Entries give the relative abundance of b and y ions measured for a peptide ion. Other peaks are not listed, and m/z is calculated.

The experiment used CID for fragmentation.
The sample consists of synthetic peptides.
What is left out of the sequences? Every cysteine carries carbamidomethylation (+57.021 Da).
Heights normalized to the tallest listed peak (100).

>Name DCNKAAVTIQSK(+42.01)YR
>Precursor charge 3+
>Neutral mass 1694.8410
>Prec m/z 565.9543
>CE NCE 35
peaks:
175.1190 : 4 "y1"
254.6475 : 2 "y3²⁺"
276.0649 : 2 "b2"
298.1635 : 4 "y4²⁺"
330.6421 : 1 "b6²⁺"
338.1823 : 40 "y2"
362.1928 : 15 "y5²⁺"
380.1763 : 4 "b7²⁺"
390.1078 : 1 "b3"
418.7349 : 19 "y6²⁺"
430.7002 : 18 "b8²⁺"
469.2587 : 27 "y7²⁺"
487.2422 : 64 "b9²⁺"
508.2878 : 30 "y3"
518.2028 : 12 "b4"
551.2715 : 48 "b10²⁺"
554.3115 : 38 "y9²⁺"
589.2399 : 4 "b5"
594.7875 : 10 "b11²⁺"
595.3198 : 76 "y4"
660.2770 : 8 "b6"
679.8403 : 32 "b12²⁺"
710.8990 : 4 "y12²⁺"
723.3784 : 100 "y5"
759.3454 : 23 "b7"
761.3719 : 21 "b13²⁺"
790.9143 : 7 "y13²⁺"
836.4625 : 9 "y6"
860.3931 : 27 "b8"
937.5101 : 6 "y7"
973.4772 : 12 "b9"
1101.5358 : 4 "b10"
END

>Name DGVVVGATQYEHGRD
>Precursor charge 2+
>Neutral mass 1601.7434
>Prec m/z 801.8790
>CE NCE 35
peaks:
272.1241 : 17 "b3"
290.1459 : 2 "y2"
347.1674 : 14 "y3"
371.1925 : 18 "b4"
452.6990 : 3 "y7²⁺"
470.2609 : 9 "b5"
484.2263 : 25 "y4"
503.2229 : 2 "y8²⁺"
527.2824 : 4 "b6"
538.7414 : 3 "y9²⁺"
567.2521 : 21 "y10²⁺"
598.3195 : 10 "b7"
613.2689 : 17 "y5"
616.7864 : 42 "y11²⁺"
657.3097 : 6 "b13²⁺"
666.3206 : 31 "y12²⁺"
699.3672 : 4 "b8"
715.8548 : 8 "y13²⁺"
735.3602 : 45 "b14²⁺"
744.3655 : 43 "y14²⁺"
776.3322 : 26 "y6"
827.4258 : 3 "b9"
904.3907 : 16 "y7"
990.4891 : 5 "b10"
1005.4385 : 37 "y8"
1076.4756 : 18 "y9"
1119.5317 : 6 "b11"
1133.4971 : 100 "y10"
1232.5654 : 37 "y11"
1256.5906 : 13 "b12"
1313.6121 : 2 "b13"
1331.6339 : 7 "y12"
END

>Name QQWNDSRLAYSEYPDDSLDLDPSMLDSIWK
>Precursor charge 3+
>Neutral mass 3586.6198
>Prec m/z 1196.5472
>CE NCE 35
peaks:
533.3082 : 5 "y4"
538.7759 : 3 "y9²⁺"
648.3351 : 4 "y5"
672.2736 : 2 "b5"
739.8366 : 3 "b12²⁺"
759.3057 : 1 "b6"
761.4192 : 6 "y6"
821.3682 : 7 "b13²⁺"
869.8947 : 2 "b14²⁺"
892.4597 : 4 "y7"
915.4067 : 1 "b7"
925.4299 : 1 "y16²⁺"
927.4081 : 1 "b15²⁺"
973.9562 : 35 "y17²⁺"
979.4918 : 5 "y8"
984.9216 : 4 "b16²⁺"
1028.4908 : 6 "b8"
1055.4879 : 26 "y18²⁺"
1076.5444 : 100 "y9"
1084.9796 : 6 "b18²⁺"
1099.5280 : 9 "b9"
1120.0092 : 5 "y19²⁺"
1142.4930 : 10 "b19²⁺"
1163.5251 : 13 "y20²⁺"
1245.0569 : 23 "y21²⁺"
1256.5486 : 21 "b21²⁺"
1262.5913 : 13 "b10"
1280.5754 : 3 "y22²⁺"
1304.6555 : 15 "y11"
1337.1174 : 1 "y23²⁺"
1348.5909 : 2 "b23²⁺"
1349.6233 : 3 "b11"
1414.1112 : 5 "b24²⁺"
1415.1680 : 3 "y24²⁺"
1419.6825 : 19 "y12"
1458.6841 : 16 "y25²⁺"
1470.6533 : 2 "b25²⁺"
1478.6659 : 9 "b12"
1516.1975 : 2 "y26²⁺"
1528.1667 : 2 "b26²⁺"
1532.7665 : 4 "y13"
1573.2190 : 3 "y27²⁺"
1619.7986 : 11 "y14"
1641.7292 : 14 "b13"
1734.8254 : 4 "y15"
1946.9052 : 11 "y17"
END

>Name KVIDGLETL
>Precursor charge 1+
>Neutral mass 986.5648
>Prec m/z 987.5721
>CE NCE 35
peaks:
341.2547 : 4 "b3"
362.1922 : 2 "y3"
456.2816 : 100 "b4"
513.3031 : 6 "b5"
532.2977 : 1 "y5"
626.3872 : 43 "b6"
647.3246 : 8 "y6"
755.4298 : 90 "b7"
760.4087 : 11 "y7"
856.4775 : 97 "b8"
END